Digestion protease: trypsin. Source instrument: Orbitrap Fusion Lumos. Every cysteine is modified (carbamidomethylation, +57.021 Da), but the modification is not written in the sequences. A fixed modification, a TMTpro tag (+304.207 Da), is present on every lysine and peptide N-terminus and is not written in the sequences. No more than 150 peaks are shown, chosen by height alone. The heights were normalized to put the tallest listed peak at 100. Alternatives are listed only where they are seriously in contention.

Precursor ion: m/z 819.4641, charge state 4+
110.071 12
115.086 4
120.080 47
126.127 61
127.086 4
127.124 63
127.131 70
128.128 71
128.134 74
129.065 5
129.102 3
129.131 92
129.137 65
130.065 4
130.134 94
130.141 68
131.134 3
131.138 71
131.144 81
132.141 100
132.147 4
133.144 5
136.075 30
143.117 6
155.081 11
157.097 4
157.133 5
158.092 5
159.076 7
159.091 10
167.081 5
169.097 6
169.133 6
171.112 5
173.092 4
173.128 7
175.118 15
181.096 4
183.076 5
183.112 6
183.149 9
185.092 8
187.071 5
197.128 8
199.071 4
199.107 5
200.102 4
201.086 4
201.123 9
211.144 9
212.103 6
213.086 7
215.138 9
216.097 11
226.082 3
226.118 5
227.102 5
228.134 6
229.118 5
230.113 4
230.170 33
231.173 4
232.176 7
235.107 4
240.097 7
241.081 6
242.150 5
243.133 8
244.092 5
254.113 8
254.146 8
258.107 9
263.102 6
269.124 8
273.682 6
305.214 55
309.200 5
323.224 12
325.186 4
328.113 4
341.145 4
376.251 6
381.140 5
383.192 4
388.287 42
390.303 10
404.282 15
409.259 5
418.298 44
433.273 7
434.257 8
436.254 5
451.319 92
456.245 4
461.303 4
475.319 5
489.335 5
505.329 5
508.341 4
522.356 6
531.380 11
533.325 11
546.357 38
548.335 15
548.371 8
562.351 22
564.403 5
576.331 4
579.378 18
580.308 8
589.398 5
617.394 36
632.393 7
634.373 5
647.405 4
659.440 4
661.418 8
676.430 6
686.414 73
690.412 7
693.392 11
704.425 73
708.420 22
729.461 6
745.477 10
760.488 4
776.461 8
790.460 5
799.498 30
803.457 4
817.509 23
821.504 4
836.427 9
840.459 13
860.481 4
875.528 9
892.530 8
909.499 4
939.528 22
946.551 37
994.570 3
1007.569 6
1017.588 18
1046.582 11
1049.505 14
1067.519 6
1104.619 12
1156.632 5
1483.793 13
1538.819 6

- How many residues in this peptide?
  Number of residues: 21.

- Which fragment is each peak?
  451.319 y1
579.378 y2
708.420 y3
821.504 y4
1007.569 y6
418.298 b1
546.357 b2
617.394 b3
704.425 b4
817.509 b5
946.551 b6
1017.588 b7
1104.619 b8
562.351 y2-NH3
690.412 y3-H2O
1156.632 y15-NH3(2+)
686.414 b4-H2O
799.498 b5-H2O
390.303 a1
589.398 a3
676.430 a4
159.076 int. AS
173.092 int. EA-CO
173.128 int. SI-CO
183.076 int. EA-H2O
183.112 int. SI-H2O
187.071 int. DA
200.102 int. QA
201.086 int. EA
201.123 int. SI
215.138 int. IE-CO
216.097 int. SQ
229.118 int. LD
230.113 int. QE-CO
235.107 int. FD-CO
240.097 int. QE-H2O
243.133 int. IE
258.107 int. QE
263.102 int. FD
548.335 int. DK
647.405 int. DKV
661.418 int. LDK
760.488 int. LDKV
790.460 int. ELDK
120.080 Imm-F
305.214 tag ion
126.127 reporter
127.124 reporter
127.131 reporter
128.128 reporter
128.134 reporter
129.131 reporter
129.137 reporter
130.134 reporter
130.141 reporter
131.134 reporter
131.138 reporter
131.144 reporter
132.141 reporter
132.147 reporter
133.144 reporter

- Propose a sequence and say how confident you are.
  LQASIEASQELDKVFDAIEQK
Match confidence: 99%
Not ruled out: n/a